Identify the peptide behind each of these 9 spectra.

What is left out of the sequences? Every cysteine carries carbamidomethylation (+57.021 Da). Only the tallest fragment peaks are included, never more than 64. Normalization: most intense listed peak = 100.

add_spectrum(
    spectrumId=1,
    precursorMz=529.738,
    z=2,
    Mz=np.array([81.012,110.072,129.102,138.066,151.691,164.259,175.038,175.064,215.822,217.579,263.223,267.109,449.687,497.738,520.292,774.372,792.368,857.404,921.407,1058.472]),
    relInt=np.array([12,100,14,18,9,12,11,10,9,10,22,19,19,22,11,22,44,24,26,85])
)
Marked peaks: 110.072: imm(H), 497.738: parent-CH4SO^2+, 774.372: y7, 921.407: y8, 1058.472: parent
Rank 1: HM(ox)LDNAEGR
Match probability: 90%
Runners-up: none close
Modified residues: oxidation on M2 | Calculated mass: 1057.4611 Da | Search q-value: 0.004

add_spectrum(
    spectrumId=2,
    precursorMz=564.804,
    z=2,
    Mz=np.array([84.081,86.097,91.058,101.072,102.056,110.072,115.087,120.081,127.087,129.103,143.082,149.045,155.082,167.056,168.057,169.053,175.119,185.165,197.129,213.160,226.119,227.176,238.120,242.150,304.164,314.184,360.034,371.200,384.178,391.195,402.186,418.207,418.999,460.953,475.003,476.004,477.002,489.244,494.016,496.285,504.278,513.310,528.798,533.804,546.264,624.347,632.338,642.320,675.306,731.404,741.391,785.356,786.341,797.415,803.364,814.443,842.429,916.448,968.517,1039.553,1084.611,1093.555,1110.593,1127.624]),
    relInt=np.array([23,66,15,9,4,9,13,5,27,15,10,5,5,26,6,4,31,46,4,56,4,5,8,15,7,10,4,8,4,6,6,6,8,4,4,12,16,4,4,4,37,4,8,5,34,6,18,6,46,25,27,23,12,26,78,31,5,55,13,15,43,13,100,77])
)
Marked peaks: 86.097: imm(L/I), 101.072: imm(Q), 102.056: imm(E), 175.119: y1, 185.165: a2, 213.160: b2, 304.164: y2, 402.186: y7^2+, 418.207: y3, 489.244: y4, 546.264: y5, 675.306: y6, 785.356: y7-H2O, 786.341: y7-NH3, 803.364: y7, 916.448: y8
Rank 1: VLIQEGANER
Match probability: 99%
Runners-up: none close
Modified residues: none | Calculated mass: 1127.5935 Da | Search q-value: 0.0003

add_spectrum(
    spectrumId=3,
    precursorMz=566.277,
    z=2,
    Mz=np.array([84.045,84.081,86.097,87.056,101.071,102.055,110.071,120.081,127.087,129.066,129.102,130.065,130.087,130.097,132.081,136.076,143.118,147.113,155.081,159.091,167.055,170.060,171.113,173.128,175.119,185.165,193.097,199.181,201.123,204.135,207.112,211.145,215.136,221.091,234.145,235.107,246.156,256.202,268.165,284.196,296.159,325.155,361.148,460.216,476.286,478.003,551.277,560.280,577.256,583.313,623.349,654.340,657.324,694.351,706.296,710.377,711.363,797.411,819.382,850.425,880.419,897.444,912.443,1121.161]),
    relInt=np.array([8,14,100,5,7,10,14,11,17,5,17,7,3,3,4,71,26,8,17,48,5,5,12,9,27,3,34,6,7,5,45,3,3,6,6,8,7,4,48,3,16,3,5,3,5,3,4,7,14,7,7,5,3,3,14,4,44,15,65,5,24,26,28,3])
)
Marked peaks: 84.081: imm(K-NH3), 129.102: y1-H2O, 130.087: y1-NH3, 136.076: imm(Y), 147.113: y1, 159.091: imm(W), 207.112: a2, 234.145: y2, 235.107: b2, 583.313: y5, 654.340: y6, 694.351: y7-NH3, 711.363: y7, 880.419: y8-NH3, 897.444: y8
Rank 1: AYWGAYSVSK
Match probability: 99%
Runners-up: none close
Modified residues: none | Calculated mass: 1130.5397 Da | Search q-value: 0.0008

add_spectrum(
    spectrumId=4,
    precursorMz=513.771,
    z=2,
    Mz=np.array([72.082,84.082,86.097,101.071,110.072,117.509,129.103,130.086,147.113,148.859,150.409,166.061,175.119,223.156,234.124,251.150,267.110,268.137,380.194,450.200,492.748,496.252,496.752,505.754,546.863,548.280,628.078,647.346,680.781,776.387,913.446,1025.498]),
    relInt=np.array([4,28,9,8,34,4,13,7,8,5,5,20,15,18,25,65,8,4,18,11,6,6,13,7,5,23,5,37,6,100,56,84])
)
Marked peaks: 72.082: imm(V), 86.097: imm(L/I), 110.072: imm(H), 175.119: y1, 223.156: a2, 251.150: b2, 267.110: int(HE), 380.194: b3, 548.280: y5, 647.346: y6, 776.387: y7, 913.446: y8
Rank 1: LHEVGTTNR
Match probability: 99%
Runners-up: none close
Modified residues: none | Calculated mass: 1025.5254 Da | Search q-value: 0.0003

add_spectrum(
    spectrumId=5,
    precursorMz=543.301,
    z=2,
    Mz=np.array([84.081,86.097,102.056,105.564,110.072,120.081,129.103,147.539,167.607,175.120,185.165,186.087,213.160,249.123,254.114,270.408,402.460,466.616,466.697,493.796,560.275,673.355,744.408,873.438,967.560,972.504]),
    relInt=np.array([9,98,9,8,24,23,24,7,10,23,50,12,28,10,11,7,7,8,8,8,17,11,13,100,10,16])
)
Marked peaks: 86.097: imm(L/I), 102.056: imm(E), 175.120: y1, 185.165: a2, 213.160: b2, 560.275: y4, 673.355: y5, 744.408: y6, 873.438: y7, 972.504: y8
Rank 1: IVEAIEQQR
Match probability: 99%
Runners-up: none close
Modified residues: none | Calculated mass: 1084.5877 Da | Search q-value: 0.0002

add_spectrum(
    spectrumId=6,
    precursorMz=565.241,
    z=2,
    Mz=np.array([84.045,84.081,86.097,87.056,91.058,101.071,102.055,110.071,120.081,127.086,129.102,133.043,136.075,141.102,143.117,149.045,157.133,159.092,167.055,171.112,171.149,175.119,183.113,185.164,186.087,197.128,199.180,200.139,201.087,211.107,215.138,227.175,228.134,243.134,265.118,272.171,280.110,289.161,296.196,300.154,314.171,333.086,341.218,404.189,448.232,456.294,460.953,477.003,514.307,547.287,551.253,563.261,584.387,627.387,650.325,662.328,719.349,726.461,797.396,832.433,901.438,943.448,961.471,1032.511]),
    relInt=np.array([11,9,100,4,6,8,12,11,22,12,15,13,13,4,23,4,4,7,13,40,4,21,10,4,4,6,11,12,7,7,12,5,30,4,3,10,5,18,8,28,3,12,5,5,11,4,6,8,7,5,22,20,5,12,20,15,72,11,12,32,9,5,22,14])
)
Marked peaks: 87.056: imm(N), 120.081: imm(F), 133.043: imm(C(cam)), 175.119: y1, 289.161: y2, 333.086: b3, 404.189: y3, 551.253: y4, 650.325: y5, 797.396: y6
Rank 1: GDCFVFDNR
Match probability: 99%
Runners-up: none close
Modified residues: only the fixed ones | Calculated mass: 1128.4658 Da | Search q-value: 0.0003

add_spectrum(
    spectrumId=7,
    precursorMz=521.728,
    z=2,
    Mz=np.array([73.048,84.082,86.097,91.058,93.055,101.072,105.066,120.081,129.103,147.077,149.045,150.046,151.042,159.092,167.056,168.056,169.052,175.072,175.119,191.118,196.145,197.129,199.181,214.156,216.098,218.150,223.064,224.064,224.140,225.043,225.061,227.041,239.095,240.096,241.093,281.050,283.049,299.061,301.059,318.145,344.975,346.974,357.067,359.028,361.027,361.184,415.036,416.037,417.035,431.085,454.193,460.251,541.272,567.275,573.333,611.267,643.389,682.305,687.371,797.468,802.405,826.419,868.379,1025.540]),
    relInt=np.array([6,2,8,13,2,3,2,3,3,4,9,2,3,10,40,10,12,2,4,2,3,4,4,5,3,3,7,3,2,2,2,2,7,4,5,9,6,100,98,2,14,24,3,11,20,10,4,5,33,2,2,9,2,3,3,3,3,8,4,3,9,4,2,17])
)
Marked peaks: 84.082: imm(K-NH3), 129.103: y1-H2O, 147.077: a2, 159.092: imm(W), 175.072: b2, 218.150: y2, 611.267: y5, 682.305: y6, 868.379: y7
Rank 1: SSWADYDAK
Match probability: 90%
Runners-up: none close
Modified residues: none | Calculated mass: 1041.4403 Da | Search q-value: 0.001

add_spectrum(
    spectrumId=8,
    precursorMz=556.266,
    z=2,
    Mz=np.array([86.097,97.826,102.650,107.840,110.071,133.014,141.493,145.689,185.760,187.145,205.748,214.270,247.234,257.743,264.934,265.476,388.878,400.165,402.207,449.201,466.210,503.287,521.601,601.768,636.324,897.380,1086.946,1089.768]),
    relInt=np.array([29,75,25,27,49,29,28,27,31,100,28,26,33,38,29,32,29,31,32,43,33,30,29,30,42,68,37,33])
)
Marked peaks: 86.097: imm(L/I), 187.145: a2, 402.207: y4-CH4SO, 449.201: y8^2+, 466.210: y4, 636.324: y6, 897.380: y8
Rank 1: TLNM(ox)AVSGM(ox)R
Match probability: 90%
Runners-up: none close
Modified residues: oxidation on M4 and oxidation on M9 | Calculated mass: 1110.5162 Da | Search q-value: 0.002

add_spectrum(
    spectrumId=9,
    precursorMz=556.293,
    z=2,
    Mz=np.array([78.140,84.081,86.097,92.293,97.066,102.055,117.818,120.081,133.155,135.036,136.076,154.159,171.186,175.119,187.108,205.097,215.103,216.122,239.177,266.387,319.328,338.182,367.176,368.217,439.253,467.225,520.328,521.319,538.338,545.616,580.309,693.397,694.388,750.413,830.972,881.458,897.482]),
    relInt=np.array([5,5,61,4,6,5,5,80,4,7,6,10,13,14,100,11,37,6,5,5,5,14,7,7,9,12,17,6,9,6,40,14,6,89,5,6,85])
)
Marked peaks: 86.097: imm(L/I), 102.055: imm(E), 120.081: imm(F), 136.076: imm(Y), 175.119: y1, 187.108: a2, 205.097: int(FG), 215.103: b2, 338.182: y2, 467.225: y3, 580.309: y4, 693.397: y5, 750.413: y6, 897.482: y7
Rank 1: DVFGLLEYR
Match probability: 99%
Runners-up: none close
Modified residues: none | Calculated mass: 1110.5710 Da | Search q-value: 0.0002

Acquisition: The sample comes from Pseudomonas aeruginosa BWHPSA046. Proteolysis: trypsin. These spectra were measured on Q Exactive Plus. Fragment m/z values are singly charged equivalents where a charge could be assigned, and as recorded otherwise.